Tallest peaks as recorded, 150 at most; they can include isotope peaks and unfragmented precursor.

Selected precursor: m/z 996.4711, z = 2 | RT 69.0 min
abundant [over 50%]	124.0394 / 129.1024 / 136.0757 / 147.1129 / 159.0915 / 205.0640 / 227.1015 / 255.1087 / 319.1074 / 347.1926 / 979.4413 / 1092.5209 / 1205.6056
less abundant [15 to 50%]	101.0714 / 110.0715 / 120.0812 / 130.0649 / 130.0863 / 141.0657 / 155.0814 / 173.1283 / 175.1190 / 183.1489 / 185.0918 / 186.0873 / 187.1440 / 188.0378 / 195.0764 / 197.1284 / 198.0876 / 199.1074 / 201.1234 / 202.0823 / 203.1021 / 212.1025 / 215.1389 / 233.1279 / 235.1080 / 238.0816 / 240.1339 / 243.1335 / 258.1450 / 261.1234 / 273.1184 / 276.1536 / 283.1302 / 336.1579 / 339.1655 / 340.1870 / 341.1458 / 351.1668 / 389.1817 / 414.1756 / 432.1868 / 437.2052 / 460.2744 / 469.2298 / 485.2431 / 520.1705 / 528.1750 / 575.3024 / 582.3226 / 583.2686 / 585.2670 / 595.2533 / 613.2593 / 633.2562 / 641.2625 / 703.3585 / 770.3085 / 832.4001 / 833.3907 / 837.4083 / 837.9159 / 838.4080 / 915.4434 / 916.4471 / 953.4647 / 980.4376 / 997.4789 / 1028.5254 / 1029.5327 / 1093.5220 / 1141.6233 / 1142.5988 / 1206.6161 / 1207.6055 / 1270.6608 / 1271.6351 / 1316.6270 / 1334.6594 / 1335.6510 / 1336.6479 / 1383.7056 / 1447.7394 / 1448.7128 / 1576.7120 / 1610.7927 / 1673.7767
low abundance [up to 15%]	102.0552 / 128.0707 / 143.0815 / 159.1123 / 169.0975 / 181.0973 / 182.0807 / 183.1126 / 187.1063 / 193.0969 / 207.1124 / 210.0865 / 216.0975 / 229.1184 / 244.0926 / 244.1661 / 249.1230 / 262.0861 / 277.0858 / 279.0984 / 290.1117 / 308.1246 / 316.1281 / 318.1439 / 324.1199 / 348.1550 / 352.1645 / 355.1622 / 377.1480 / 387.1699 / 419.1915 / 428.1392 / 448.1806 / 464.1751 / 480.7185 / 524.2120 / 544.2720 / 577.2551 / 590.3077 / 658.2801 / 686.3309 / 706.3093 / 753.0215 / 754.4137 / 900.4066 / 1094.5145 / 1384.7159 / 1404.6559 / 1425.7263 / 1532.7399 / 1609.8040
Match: GM[Oxidation]NPELELLM[Oxidation]EQDLAEK (very strong)
PTMs: oxidation on M2 and oxidation on M10
Monoisotopic mass: 1990.9227 Da
Matched intensity: 41%
Bond coverage: 14 of 16
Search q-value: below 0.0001
Protein's organism: Drosophila melanogaster
Precursor neutral mass: 1990.928 Da
Peaks accounted for: 101.0714 -> immonium Q | 102.0552 -> immonium E | 129.1024 -> y1-H2O | 130.0863 -> y1-NH3 | 141.0657 -> b2-CH4SO | 147.1129 -> y1 | 205.0640 -> b2 | 255.1087 -> b3-CH4SO | 258.1450 -> y2-H2O | 276.1536 -> y2 | 319.1074 -> b3 | 340.1870 -> int. PEL | 341.1458 -> int. NPE | 347.1926 -> y3 | 460.2744 -> y4 | 469.2298 -> int. PELE | 520.1705 -> int. M[Oxidation]EQD | 528.1750 -> b5-NH3 | 575.3024 -> y5 | 641.2625 -> b6-NH3 | 658.2801 -> b6 | 686.3309 -> y6-NH3 | 703.3585 -> y6 | 770.3085 -> b7-NH3 | 832.4001 -> y7 | 837.4083 -> y14^2+ | 837.9159 -> y14^2+ 13C | 900.4066 -> b8 | 915.4434 -> y8-CH4SO | 916.4471 -> y8-CH4SO 13C | 979.4413 -> y8 | 980.4376 -> y8 13C | 1028.5254 -> y9-CH4SO | 1029.5327 -> y9-CH4SO 13C | 1092.5209 -> y9 | 1093.5220 -> y9 13C | 1205.6056 -> y10 | 1206.6161 -> y10 13C | 1316.6270 -> y11-H2O | 1334.6594 -> y11 | 1447.7394 -> y12

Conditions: The specimen is from Drosophila melanogaster. Enzyme: trypsin. The mass spectrometer used was Q Exactive, with HCD as the fragmentation method.